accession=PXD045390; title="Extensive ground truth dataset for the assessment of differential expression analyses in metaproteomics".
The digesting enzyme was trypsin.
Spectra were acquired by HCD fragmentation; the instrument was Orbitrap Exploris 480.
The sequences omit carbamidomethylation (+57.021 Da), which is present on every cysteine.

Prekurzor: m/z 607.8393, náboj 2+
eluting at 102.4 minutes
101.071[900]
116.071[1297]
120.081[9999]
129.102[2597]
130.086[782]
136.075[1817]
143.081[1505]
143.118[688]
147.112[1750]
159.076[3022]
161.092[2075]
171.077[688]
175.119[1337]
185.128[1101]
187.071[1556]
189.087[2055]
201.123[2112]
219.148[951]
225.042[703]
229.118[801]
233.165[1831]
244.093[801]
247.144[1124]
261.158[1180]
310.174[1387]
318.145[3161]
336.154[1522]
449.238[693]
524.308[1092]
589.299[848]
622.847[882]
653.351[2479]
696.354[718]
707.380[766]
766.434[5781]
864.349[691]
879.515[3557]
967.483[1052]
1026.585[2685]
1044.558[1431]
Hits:
1) STFLIETLYK, probability 0.99
Modified residues: none
Theoretical neutral mass: 1213.6594 Da
Mass error: +3.8 ppm
Matched intensity: 66%
Precursor neutral mass: 1213.664 Da
Order taken from the database: S1-T2, T7-L8
Marked peaks: 120.08 immonium F | 129.10 y1-H2O | 130.09 y1-NH3 | 136.08 immonium Y | 147.11 y1 | 161.09 a2 | 171.08 b2-H2O | 189.09 b2 | 233.17 int(FL-CO) | 261.16 int(FL) | 310.17 y2 | 318.15 b3-H2O | 336.15 b3 | 449.24 b4 | 524.31 y4 | 653.35 y5 | 766.43 y6 | 879.52 y7 | 1026.59 y8